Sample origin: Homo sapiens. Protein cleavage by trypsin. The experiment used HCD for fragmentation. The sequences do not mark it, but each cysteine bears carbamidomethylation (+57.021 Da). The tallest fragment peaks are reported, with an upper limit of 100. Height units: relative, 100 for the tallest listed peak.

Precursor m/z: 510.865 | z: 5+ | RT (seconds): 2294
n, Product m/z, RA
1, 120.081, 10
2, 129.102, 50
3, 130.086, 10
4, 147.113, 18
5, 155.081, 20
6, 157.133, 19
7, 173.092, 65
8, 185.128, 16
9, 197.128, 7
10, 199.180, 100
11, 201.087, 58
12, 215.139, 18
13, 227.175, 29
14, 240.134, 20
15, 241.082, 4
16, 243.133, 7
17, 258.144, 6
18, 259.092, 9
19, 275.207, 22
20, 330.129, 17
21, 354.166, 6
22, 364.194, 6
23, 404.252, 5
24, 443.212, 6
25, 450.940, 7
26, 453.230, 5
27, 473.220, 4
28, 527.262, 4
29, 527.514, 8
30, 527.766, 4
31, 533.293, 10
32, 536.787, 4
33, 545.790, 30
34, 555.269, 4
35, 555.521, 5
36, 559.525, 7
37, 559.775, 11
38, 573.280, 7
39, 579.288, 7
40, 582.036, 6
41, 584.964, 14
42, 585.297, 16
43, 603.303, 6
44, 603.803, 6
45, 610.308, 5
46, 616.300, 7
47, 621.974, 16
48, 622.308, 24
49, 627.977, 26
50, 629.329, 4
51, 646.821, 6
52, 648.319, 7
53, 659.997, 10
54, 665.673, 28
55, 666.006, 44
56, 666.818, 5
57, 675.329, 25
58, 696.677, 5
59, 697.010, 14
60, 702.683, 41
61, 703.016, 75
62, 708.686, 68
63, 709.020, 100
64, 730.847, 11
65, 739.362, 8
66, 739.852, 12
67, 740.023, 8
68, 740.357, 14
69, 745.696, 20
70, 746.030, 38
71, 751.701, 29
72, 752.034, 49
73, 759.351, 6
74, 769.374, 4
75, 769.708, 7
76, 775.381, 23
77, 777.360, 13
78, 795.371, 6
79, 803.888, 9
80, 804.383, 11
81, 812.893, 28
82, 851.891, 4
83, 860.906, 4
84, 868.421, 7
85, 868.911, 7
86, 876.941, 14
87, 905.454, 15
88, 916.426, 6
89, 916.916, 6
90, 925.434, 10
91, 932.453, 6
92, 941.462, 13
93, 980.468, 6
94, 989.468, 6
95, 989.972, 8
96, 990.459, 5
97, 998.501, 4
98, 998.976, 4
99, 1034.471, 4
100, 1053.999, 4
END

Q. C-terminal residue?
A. Lysine, written K.

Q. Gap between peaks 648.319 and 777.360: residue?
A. A difference of 129.041 is observed; it matches glutamate (E), residue mass 129.043.

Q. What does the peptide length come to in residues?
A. It contains 22 residues.

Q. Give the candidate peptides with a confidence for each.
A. {"LLAEEIEKFQGSDGKKEDEEKK": "secure"}

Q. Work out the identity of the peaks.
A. y1 +K = 147.113; y2 +K = 275.207; y3 +E = 404.252; y4 +E = 533.293; y5 +D = 648.319; y6 +E = 777.360; y7 +K = 905.454; y7²⁺ = 453.230; y9²⁺ +GK = 545.790; y9³⁺ = 364.194; y10²⁺ +D = 603.303; y11²⁺ +S = 646.821; y12²⁺ +G = 675.329; y13²⁺ +Q = 739.362; y14²⁺ +F = 812.893; y15²⁺ +K = 876.941; y15³⁺ = 584.964; y16²⁺ +E = 941.462; y16³⁺ = 627.977; y17³⁺ +I = 665.673; y18³⁺ +E = 708.686; y19³⁺ +E = 751.701; y20³⁺ +A = 775.381; b2 +LL = 227.175; y1-H2O = 129.102; y1-NH3 = 130.086; y4-H2O²⁺ = 258.144; y6-H2O = 759.351; y9-H2O²⁺ = 536.787; y12-NH3²⁺ = 666.818; y13-NH3²⁺ = 730.847; y14-H2O²⁺ = 803.888; y14-NH3²⁺ = 804.383; y15-NH3²⁺ = 868.421; y16-H2O²⁺ = 932.453; a2 = 199.180; internal AEE = 330.129; internal LAEE = 443.212; F immonium = 120.081; y15³⁺ M+1 = 585.297; y10²⁺ M+1 = 603.803; y17³⁺ M+1 = 666.006; y18³⁺ M+1 = 709.020; y19³⁺ M+1 = 752.034

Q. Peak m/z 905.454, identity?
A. At m/z 905.454: y7, corresponding to the last 7 residues (KEDEEKK), charge 1+.